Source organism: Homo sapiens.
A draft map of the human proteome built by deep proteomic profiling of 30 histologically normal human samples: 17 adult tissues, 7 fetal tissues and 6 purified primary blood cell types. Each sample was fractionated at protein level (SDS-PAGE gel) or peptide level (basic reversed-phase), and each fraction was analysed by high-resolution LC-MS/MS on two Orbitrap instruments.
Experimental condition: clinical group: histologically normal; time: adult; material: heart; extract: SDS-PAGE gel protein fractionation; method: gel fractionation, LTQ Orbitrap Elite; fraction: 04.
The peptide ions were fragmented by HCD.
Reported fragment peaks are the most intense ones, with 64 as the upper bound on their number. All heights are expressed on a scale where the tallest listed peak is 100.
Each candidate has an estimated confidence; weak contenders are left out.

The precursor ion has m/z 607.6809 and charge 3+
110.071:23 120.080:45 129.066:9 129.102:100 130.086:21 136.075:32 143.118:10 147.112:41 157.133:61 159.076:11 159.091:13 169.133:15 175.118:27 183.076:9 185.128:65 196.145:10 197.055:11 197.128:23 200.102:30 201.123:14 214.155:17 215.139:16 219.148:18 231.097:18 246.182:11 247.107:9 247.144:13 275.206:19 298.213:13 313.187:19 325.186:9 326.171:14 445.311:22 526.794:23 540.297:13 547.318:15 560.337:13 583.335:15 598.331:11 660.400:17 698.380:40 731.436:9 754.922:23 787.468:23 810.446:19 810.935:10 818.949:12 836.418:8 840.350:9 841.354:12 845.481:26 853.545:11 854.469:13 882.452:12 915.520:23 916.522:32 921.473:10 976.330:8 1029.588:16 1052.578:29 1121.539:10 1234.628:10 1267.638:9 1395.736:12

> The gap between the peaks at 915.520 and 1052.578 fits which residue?
The separation is 137.058, consistent with histidine (H) at residue mass 137.059.

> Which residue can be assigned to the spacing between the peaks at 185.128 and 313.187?
The match is glutamine (Q): gap 128.059, residue mass 128.059.

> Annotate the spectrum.
mz,ion
147.11,y_1 +K
275.21,y_2 +K
445.31,y_4 +GL
560.34,y_5 +D
787.47,y_7 +NL
915.52,y_8 +Q
1052.58,y_9 +H
526.79,y_9(2+)
583.34,y_10(2+) +L
698.38,y_12(2+) +TE
754.92,y_13(2+) +I
818.95,y_14(2+) +Q
854.47,y_15(2+) +A
185.13,b_2 +LA
313.19,b_3 +Q
129.10,y_1-H2O
130.09,y_1-NH3
157.13,a_2
197.13,IT-H2O internal
200.10,AQ internal
215.14,IT internal
231.10,TE internal
110.07,imm H

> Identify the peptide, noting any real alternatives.
LAQITELHQNLDGLKK [0.99]

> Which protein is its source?
Laminin subunit alpha-2 (LAMA2, P24043), residues 2052 to 2067.

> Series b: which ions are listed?
b2 and b3.